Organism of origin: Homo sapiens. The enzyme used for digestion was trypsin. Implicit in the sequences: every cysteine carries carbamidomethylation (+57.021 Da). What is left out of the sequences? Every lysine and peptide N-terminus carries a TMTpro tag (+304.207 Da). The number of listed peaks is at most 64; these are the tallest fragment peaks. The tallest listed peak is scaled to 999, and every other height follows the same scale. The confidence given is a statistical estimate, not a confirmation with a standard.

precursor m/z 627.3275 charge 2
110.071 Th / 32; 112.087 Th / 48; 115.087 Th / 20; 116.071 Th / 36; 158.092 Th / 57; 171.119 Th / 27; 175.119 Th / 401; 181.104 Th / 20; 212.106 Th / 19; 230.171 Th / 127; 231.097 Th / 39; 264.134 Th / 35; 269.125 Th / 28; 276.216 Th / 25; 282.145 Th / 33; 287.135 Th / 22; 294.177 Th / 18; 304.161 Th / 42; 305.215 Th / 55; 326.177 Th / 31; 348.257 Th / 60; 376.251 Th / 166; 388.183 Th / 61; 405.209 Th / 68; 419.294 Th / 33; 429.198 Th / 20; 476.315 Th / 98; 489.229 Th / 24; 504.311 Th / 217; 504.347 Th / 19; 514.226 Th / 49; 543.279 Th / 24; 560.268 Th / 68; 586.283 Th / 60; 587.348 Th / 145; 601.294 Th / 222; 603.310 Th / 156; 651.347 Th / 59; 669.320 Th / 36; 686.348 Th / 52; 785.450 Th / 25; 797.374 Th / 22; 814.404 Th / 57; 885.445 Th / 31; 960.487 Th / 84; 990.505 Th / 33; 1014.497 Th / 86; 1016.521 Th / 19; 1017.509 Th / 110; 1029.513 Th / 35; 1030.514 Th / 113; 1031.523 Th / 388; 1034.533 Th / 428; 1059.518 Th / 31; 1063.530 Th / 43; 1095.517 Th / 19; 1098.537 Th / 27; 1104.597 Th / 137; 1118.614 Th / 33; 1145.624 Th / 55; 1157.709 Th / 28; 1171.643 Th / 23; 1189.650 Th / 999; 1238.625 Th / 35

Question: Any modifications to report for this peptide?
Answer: Yes, specifically oxidation on M3.

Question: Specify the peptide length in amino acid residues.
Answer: 8 residues long.

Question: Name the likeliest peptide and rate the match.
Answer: AQM[Oxidation]PTTER
Confidence: very high, 99%

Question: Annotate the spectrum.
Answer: 112.087 [imm(R-NH3)], 158.092 [y(1)-NH3], 175.119 [y(1)], 287.135 [y(2)-NH3], 304.161 [y(2)], 305.215 [intact tag], 348.257 [a(1)], 376.251 [b(1)], 388.183 [y(3)-NH3], 405.209 [y(3)], 429.198 [PTTE internal], 476.315 [a(2)], 489.229 [y(4)-NH3], 504.311 [b(2)], 586.283 [y(5)-NH3], 587.348 [b(3)-CH4SO], 603.310 [y(5)], 651.347 [b(3)], 686.348 [y(6)-CH4SO], 785.450 [b(5)-CH4SO], 814.404 [y(7)-CH4SO]

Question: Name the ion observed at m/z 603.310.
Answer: m/z 603.310 = y(5); the last 5 residues (PTTER), charge 1+.

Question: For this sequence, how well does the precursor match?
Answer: The deviation from the calculated m/z of 627.3276 is -0.1 ppm.

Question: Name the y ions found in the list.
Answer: y1, y2, y3 and y5.

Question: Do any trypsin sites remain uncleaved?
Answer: No site was missed.